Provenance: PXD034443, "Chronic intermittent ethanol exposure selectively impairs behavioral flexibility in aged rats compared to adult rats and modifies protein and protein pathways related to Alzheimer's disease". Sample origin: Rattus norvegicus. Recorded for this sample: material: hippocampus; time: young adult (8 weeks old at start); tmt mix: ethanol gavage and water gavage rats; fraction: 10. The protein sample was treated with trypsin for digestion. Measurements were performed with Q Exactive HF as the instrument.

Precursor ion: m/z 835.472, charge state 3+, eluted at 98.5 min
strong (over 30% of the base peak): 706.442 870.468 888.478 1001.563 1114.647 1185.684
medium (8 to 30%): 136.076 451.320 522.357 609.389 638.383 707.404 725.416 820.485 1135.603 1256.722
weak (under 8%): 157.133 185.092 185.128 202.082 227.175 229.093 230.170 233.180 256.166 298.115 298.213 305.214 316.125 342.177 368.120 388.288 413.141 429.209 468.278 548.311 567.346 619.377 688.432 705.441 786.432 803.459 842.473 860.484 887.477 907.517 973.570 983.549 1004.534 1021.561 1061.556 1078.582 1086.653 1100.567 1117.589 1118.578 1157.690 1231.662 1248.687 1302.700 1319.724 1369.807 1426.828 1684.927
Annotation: 451.320 = y1 | 522.357 = y2 | 609.389 = y3 | 706.442 = y4 | 820.485 = y5 | 907.517 = y6 | 1021.561 = y7 | 1078.582 = y8 | 1135.603 = y9 | 1248.687 = y10 | 1319.724 = y11 | 468.278 = b1 | 567.346 = b2 | 638.383 = b3 | 725.416 = b4 | 888.478 = b5 | 1001.563 = b6 | 1114.647 = b7 | 1185.684 = b8 | 1256.722 = b9 | 1369.807 = b10 | 1426.828 = b11 | 1684.927 = b14 | 688.432 = y4-H2O | 803.459 = y5-NH3 | 1004.534 = y7-NH3 | 1061.556 = y8-NH3 | 1117.589 = y9-H2O | 1118.578 = y9-NH3 | 1231.662 = y10-NH3 | 1302.700 = y11-NH3 | 707.404 = b4-H2O | 870.468 = b5-H2O | 983.549 = b6-H2O | 860.484 = a5 | 973.570 = a6 | 1086.653 = a7 | 1157.690 = a8 | 157.133 = internal-LA-CO | 185.092 = internal-PS | 185.128 = internal-LA | 202.082 = internal-NS | 227.175 = internal-LL | 229.093 = internal-GGN | 256.166 = internal-LAA | 298.115 = internal-NSN-H2O | 298.213 = internal-LLA | 316.125 = internal-NSN | 342.177 = internal-LGGN | 136.076 = immonium Y | 305.214 = cleaved tag
Hits:
1. [TMTpro]-YVASYLLAALGGNSNPSAK[TMTpro] [99%]
Calculated monoisotopic mass: 2503.3932 Da | Cleavages seen: 18 of 18